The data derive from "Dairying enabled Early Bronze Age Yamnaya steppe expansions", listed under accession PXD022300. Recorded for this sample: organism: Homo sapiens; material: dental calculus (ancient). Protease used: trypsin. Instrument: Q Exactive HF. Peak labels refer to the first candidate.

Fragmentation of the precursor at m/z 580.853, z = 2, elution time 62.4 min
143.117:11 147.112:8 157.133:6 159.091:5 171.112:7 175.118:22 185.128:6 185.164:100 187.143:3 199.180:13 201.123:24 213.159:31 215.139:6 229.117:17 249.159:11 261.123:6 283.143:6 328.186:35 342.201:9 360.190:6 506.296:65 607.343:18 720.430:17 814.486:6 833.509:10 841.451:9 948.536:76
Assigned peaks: 147.112: y1; 185.164: a2; 187.143: int. LT-CO; 201.123: int. ID-CO; 213.159: b2; 215.139: int. LT; 229.117: int. ID; 261.123: int. PY; 328.186: b3; 342.201: int. IDL; 360.190: int. PYV; 506.296: y4; 607.343: y5; 720.430: y6; 833.509: y7; 948.536: y8
Matches:
* VIDLLTPYVK (65%)
* VLDLLTPYVK (30%)